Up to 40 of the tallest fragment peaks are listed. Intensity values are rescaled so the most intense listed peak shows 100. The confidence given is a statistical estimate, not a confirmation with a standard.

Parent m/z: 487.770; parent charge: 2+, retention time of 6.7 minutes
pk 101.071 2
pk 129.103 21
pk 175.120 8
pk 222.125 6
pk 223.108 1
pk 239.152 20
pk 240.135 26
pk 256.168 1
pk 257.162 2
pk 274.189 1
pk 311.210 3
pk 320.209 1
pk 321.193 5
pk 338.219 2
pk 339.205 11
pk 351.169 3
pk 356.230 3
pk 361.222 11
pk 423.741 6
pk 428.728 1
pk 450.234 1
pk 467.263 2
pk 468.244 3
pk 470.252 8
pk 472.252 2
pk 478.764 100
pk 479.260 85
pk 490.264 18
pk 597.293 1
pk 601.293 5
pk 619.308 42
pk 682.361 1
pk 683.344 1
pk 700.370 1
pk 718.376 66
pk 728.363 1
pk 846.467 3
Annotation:
478.764,prec-H2O 2+
479.260,prec-NH3 2+
718.376,y6
619.308,y5
240.135,b2-NH3
239.152,b2-H2O
490.264,y4
361.222,y3
339.205,b3-NH3
175.120,y1
423.741,y7 2+
601.293,y5-H2O
846.467,y7
468.244,b4-NH3
356.230,b3
101.071,a1
338.219,b3-H2O
467.263,b4-H2O
257.162,b2
472.252,y4-H2O
274.189,y2
683.344,b6-H2O
597.293,b5-NH3
700.370,y6-H2O
What it could be:
1) QKVEESVR - 99%
Modifications: none
Monoisotopic mass: 973.5193 Da
Bonds covered: 7 of 7
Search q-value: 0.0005
Protein match: Stage IV sporulation protein A (SAMN02745219_02031, A0A1M6HIP2)
Residues whose order the peaks leave open: none

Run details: The sample material stems from Desulfofundulus sp. TPOSR. Protein cleavage by trypsin. Instrument and fragmentation method: Orbitrap Exploris 480, HCD.